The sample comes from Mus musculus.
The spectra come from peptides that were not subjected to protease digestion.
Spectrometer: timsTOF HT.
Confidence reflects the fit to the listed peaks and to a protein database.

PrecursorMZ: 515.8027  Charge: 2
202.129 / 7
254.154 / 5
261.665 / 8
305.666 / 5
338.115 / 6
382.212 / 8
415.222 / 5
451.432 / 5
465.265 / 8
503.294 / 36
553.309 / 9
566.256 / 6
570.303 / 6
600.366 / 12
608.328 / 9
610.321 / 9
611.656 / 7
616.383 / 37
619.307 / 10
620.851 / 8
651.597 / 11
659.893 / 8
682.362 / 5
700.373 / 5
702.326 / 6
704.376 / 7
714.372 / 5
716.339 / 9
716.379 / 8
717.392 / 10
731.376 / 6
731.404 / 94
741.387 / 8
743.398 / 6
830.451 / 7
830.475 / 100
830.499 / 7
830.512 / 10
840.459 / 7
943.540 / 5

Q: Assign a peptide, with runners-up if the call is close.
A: SLVDLNTRL (firm)

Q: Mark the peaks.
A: y7 at 830.475, y6 at 731.404, y5 at 616.383, y4 at 503.294, b7 at 743.398, b4 at 415.222, y8 at 943.540, y6-NH3 at 714.372

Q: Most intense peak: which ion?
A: The ion y7 accounts for m/z 830.475: the last 7 residues (VDLNTRL), charge 1+.

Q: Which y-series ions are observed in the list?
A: y4, y5, y6, y7 and y8.